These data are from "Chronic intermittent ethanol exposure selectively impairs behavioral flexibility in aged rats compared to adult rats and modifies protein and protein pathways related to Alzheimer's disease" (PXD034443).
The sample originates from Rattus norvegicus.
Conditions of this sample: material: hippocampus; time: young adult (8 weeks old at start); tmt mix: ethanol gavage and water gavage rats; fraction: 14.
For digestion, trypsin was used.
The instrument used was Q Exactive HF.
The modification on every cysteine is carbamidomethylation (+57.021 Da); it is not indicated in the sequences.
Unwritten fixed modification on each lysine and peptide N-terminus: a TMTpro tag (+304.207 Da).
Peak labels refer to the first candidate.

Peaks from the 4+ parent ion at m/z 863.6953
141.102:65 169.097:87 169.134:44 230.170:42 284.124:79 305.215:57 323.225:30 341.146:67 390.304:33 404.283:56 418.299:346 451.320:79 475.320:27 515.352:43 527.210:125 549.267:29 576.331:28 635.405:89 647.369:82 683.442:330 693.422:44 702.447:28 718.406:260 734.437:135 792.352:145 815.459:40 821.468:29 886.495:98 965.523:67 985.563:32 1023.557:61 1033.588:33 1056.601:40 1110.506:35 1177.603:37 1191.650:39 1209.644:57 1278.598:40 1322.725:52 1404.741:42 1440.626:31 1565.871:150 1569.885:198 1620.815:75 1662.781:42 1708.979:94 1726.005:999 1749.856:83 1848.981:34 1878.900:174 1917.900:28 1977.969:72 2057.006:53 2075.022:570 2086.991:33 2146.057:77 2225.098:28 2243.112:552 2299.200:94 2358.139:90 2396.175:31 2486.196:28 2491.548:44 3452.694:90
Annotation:
2075.022 y17
2243.112 y19
418.299 b1
683.442 b4
1878.900 y15
527.210 internal PADGAD
2358.139 y20
635.405 y3
169.097 internal PA
1749.856 y14
451.320 y1
284.124 internal PAD
2146.057 y18
1620.815 y13
1977.969 y16
965.523 y7
341.146 internal PADG
141.102 internal PA-CO
305.215 cleaved tag
1209.644 b10
2057.006 y17-H2O
515.352 b2
1404.741 y11
1177.603 y9
390.304 a1
549.267 internal PPAPAD
2225.098 y19-H2O
2486.196 y22
Best match: LPPAPADGADPAPVEESEARPDGEGSPSK (near certain)
Elemental formula: C136[13C]14H237N35[15N]4O53; Backbone bonds with an ion: 17 of 28; Protein match: Breakpoint cluster region protein (Bcr, F1LXF1); Protein positions: 97-125; Taxon: Rattus norvegicus; Precursor neutral mass: 3450.752 Da; Order not fixed by the main ion series: P3-A4, P5-D7, G8-A9, S17-E18, A19-R20, P21-D22, G23-S26, P27-S28